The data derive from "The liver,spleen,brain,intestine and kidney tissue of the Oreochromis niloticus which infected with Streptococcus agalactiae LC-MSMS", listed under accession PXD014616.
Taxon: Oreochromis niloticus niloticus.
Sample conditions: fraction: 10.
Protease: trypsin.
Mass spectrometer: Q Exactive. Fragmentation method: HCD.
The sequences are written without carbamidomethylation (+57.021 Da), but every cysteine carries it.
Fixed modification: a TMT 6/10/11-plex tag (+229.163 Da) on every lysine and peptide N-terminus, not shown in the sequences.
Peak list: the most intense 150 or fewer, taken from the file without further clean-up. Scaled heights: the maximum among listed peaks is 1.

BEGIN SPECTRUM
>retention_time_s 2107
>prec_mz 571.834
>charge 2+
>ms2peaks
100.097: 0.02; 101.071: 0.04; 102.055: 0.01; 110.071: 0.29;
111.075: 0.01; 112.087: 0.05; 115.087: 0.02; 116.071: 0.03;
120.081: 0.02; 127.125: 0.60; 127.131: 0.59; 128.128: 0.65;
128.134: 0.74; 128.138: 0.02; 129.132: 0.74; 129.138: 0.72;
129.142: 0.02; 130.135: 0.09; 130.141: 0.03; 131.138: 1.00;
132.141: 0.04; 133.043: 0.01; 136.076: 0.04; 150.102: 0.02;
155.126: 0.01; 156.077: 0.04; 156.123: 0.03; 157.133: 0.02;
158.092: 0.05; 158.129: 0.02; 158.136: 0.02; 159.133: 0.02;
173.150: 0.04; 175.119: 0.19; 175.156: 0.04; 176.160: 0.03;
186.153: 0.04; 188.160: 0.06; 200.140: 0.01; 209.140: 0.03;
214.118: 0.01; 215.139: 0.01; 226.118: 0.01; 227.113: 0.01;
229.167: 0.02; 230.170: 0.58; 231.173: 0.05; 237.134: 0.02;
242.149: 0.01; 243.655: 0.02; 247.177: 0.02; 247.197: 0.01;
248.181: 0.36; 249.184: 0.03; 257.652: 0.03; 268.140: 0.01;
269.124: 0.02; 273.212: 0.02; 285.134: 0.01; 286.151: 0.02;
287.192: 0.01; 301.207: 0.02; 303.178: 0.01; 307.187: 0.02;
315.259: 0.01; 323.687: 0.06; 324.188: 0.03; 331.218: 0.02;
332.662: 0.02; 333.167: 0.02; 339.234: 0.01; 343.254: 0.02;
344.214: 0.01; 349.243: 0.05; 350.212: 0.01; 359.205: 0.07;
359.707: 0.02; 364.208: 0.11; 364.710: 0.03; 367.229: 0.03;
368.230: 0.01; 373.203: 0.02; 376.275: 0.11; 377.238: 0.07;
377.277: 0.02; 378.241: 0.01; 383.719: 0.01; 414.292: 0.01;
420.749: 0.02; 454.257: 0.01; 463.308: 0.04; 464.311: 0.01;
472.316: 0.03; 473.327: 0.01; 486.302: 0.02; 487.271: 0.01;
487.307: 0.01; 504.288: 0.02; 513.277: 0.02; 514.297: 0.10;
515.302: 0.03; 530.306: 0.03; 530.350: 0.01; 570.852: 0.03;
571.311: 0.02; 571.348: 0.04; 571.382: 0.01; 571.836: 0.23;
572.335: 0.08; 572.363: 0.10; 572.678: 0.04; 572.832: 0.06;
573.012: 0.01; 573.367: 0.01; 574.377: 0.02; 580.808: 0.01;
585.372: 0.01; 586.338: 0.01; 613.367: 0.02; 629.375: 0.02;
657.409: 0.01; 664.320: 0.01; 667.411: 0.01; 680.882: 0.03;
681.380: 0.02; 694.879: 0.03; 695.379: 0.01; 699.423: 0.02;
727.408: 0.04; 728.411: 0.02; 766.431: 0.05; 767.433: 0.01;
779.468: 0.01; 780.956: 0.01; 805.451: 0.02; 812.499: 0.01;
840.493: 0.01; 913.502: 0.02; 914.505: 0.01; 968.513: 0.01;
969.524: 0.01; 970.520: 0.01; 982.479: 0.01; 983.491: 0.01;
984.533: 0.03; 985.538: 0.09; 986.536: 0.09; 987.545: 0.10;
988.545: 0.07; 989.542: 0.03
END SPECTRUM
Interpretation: FHVNLQR
Match probability: 98%
Lower-ranked matches: none
Modifications: only the fixed ones
Chemical formula: C49[13C]4H84N15[15N]O12
Calculated monoisotopic mass: 1141.6559 Da
Cleavages seen: 6 of 6
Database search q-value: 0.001
Source protein: Galectin (lgals9l3, I3KBZ5)
Organism: Oreochromis niloticus
Peak assignments: immonium Q = 101.071; immonium H = 110.071; immonium H 13C = 111.075; immonium R-NH3 = 112.087; immonium F = 120.081; reporter ion = 127.125; reporter ion = 127.131; reporter ion = 128.128; reporter ion = 128.134; reporter ion = 128.138; reporter ion = 129.132; reporter ion = 129.138; reporter ion = 129.142; reporter ion = 130.135; reporter ion = 130.141; reporter ion = 131.138; reporter ion 13C = 132.141; y1-NH3 = 158.092; y1 = 175.119; tag ion = 230.170; tag ion 13C = 231.173; y2-NH3 = 286.151; y2 = 303.178; a1 = 349.243; b4^2 = 364.208; b4^2 13C = 364.710; b1 = 377.238; b1 13C = 378.241; y6^2 = 383.719; b5^2 = 420.749; a2 = 486.302; a2 13C = 487.307; y4-NH3 = 513.277; b2 = 514.297; b2 13C = 515.302; y4 = 530.306; p^2 = 571.836; p^2 13C = 572.335; p^2 13C2 = 572.832; a3 = 585.372; b3 = 613.367; y5 = 629.375; b4 = 727.408; b4 13C = 728.411; y6 = 766.431; y6 13C = 767.433; a5 = 812.499; b5 = 840.493